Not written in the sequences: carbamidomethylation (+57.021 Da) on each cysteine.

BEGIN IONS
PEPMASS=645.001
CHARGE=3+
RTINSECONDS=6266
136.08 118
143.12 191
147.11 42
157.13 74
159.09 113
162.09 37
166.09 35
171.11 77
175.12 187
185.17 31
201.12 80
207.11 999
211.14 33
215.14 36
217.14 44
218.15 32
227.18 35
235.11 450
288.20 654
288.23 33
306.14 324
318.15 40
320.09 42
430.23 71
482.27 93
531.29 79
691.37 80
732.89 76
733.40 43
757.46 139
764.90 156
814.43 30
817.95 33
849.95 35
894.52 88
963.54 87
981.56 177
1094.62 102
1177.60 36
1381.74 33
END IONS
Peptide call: SFAVM[Oxidation]TDALSHLLQDLR
Confidence in the match: 0.99
Modified residues: oxidation on M5 | Chemical formula: C84H137N23O27S | Intensity explained: 82% | Cleavages seen: 11 of 16 | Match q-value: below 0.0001 | Source protein: Methyl accepting chemotaxis protein (mcp, Q1D8X3) | Protein positions: 248-264 | Taxon: Myxococcus xanthus | Order not fixed by the main ion series: S1-F2, T6-A8, Q14-D15
Annotation: 143.12 internal AV-CO, 171.11 internal AV, 175.12 y(1), 201.12 internal LS, 207.11 a(2), 227.18 internal LL, 235.11 b(2), 288.20 y(2), 306.14 b(3), 318.15 internal AVM[Oxidation], 482.27 y(8)-H2O++, 531.29 y(4), 691.37 y(12)++, 757.46 y(6), 764.90 y(13)++, 814.43 y(14)++, 817.95 y(15)-CH4SO++, 849.95 y(15)++, 894.52 y(7), 963.54 y(8)-H2O, 981.56 y(8), 1094.62 y(9), 1381.74 y(12)

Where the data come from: Biological source: Myxococcus xanthus DK 1622. Recorded for this sample: strain: DK1622 derivative. Protein cleavage by trypsin. Spectra were acquired on Q Exactive.